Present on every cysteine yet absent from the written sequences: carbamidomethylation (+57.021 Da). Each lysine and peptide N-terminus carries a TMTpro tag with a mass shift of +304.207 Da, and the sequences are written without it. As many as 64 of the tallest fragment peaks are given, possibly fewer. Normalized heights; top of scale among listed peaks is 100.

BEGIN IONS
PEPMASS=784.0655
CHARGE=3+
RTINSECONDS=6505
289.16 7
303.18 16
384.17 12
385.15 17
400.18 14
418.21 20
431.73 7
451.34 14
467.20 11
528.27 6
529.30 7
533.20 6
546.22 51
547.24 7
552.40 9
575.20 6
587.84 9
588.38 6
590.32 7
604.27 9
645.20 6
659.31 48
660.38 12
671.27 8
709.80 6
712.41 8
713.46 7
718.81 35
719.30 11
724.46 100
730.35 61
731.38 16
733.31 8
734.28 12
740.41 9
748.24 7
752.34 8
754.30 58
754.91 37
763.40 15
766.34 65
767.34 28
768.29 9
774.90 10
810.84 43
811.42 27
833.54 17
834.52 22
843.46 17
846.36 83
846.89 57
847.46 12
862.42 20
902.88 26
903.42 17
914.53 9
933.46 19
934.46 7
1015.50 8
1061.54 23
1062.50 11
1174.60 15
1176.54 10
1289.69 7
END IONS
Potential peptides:
  DVDEVAQLDM[Oxidation]ALALQDQR, probability 99%
Modified residues: oxidation on M10 | Formula: C92[13C]7H165N25[15N]2O36S | Monoisotopic mass: 2349.1807 Da | Mass error: -2.6 ppm | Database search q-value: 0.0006 | Species: Homo sapiens | Residues the ladder does not order: D1-E4, Q7-L8, D9-M10, Q17-R18
Ions assigned: b13^2 = 846.36 | y6 = 730.35 | b11^2 = 754.30 | y4 = 546.22 | y5 = 659.31 | b12^2 = 810.84 | b10^2 = 718.81 | b14^2 = 902.88 | y9 or b7 = 1061.54 | y3 = 418.21 | b5 = 862.42 | b6 = 933.46 | y7 = 843.46 | y2 = 303.18 | y6 M+1 = 731.38 | b8 = 1174.60 | b4 = 763.40 | y3-H2O = 400.18 | y5 M+1 = 660.38 | y10 = 1176.54 | y8 = 914.53 | b8^2 = 587.84 | y6-H2O = 712.41 | b16-H2O^2 = 1015.50 | y4-NH3 = 529.30 | y4 M+1 = 547.24 | b5^2 = 431.73 | b6 M+1 = 934.46 | y4-H2O = 528.27

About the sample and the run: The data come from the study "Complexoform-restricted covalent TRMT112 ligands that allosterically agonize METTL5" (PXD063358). organism=Homo sapiens. Sample details: strain: Ramos; material: cells; extract: streptavidin enrichment of probe-labelled proteins (protein-directed ABPP); method: TMT multiplex, MS3, Orbitrap; multiplexed conditions: DMSO or competitors FWG-1A, FWG-1B, FWG-2A, FWG-2B (50 µM, 3 h) followed by alkyne probes FWG-3A, FWG-3B, FWG-4A, FWG-4B (10 µM, 1 h); fraction: 04. Protease: trypsin. Fragmentation by CID. Fragment m/z values are accurate only to about 0.5.